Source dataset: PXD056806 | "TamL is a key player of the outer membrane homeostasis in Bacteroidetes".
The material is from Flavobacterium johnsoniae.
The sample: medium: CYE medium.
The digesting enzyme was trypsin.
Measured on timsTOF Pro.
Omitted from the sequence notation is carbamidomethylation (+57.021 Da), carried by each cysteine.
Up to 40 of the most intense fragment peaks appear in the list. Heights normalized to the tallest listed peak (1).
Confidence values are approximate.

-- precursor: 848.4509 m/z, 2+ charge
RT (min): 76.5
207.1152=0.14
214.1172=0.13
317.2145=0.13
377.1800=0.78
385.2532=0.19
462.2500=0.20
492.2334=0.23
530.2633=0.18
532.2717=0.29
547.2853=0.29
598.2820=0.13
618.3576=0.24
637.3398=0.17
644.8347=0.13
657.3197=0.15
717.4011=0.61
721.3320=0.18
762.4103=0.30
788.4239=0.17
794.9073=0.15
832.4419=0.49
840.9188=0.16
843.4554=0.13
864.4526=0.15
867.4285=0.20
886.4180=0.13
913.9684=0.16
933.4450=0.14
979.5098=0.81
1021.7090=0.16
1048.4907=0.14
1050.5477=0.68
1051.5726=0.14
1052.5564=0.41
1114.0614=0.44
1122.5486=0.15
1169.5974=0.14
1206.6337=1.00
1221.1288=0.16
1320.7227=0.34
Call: VNYLGVAFADEGISLK [probable]
Elemental formula: C78H122N18O24
Calculated monoisotopic mass: 1694.8879 Da
Share of listed intensity explained: 47%
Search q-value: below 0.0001
From protein: Alanine racemase (SAMN05444388_101628, A0A1M5GZ36)
Location: 512-527
Species: Flavobacterium johnsoniae
Neutral mass: 1694.887 Da
Residues whose order the peaks leave open: V1-N2, A9-K16
Peak labels: 832.4419 is y8, 979.5098 is y9, 1050.5477 is y10, 1206.6337 is y12, 214.1172 is b2, 377.1800 is b3, 547.2853 is b5, 717.4011 is b7, 864.4526 is b8, 530.2633 is b5-NH3